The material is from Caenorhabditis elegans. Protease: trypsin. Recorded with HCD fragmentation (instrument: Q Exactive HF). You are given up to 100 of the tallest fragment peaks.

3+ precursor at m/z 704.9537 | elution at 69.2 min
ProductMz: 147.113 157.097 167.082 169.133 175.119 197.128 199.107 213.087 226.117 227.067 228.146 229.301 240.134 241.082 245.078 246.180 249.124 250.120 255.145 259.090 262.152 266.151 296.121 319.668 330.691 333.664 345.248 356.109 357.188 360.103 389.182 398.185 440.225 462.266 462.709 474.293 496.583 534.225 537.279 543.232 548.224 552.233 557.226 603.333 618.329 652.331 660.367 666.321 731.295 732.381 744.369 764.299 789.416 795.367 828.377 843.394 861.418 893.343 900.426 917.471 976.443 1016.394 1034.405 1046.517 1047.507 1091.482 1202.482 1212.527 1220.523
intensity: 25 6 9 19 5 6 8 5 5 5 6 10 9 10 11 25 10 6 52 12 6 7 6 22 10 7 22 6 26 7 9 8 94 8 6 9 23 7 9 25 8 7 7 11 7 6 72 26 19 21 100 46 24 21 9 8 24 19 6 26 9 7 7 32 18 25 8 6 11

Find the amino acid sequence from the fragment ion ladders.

With a charge of 3+, the precursor at m/z 704.9537 amounts to 2111.839 Da as a neutral molecule.

y ladder as read from the C-terminus, with water plus a proton (19.018) as the base:
y1 147.113: +128.095 = K
y2 246.180: +99.067 = V
y3 345.248: +99.068 = V
y4 474.293: +129.045 = E
y5 603.333: +129.040 = E
y6 732.381: +129.048 = E
y7 861.418: +129.037 = E
y8 976.443: +115.025 = D
y9 1091.482: +115.039 = D
y10 1220.523: +129.041 = E
Subtracting the last y ion from MH+: 892.32 = residues not identified by this step

The b series is read from the N-terminus and starts from a proton (1.007):
b2 228.146: +227.139 = perhaps A + R, or L/I + N, or Q + V (order unknown)
b3 357.188: +129.042 = E
b? 764.299: +407.111 = residues not identified by this step
b? 893.343: +129.044 = E

Result: (227.139 Da)E(407.111 Da)EEDDEEEEVVK, incomplete where a mass is shown.

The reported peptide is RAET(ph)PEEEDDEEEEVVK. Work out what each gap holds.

RA accounts for the 227.139 gap (calc. 227.138).
T(ph)PE accounts for the 407.111 gap (calc. 407.109).
Calculated mass 2111.842 Da; observed 2111.839 Da.

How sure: very high, 99%
Marked peaks: 147.113 -> y1; 246.180 -> y2; 345.248 -> y3; 474.293 -> y4; 603.333 -> y5; 732.381 -> y6; 861.418 -> y7; 976.443 -> y8; 1091.482 -> y9; 1220.523 -> y10; 228.146 -> b2; 357.188 -> b3; 764.299 -> b6; 893.343 -> b7; 843.394 -> y7-H2O; 1202.482 -> y10-H2O; 731.295 -> y12-NH3^2+; 440.225 -> b4-H3PO4; 537.279 -> b5-H3PO4; 666.321 -> b6-H3PO4; 333.664 -> b6-H3PO4^2+; 795.367 -> b7-H3PO4; 398.185 -> b7-H3PO4^2+; 462.709 -> b8-H3PO4^2+; 227.067 -> int ED-H2O; 245.078 -> int ED; 360.103 -> int EDD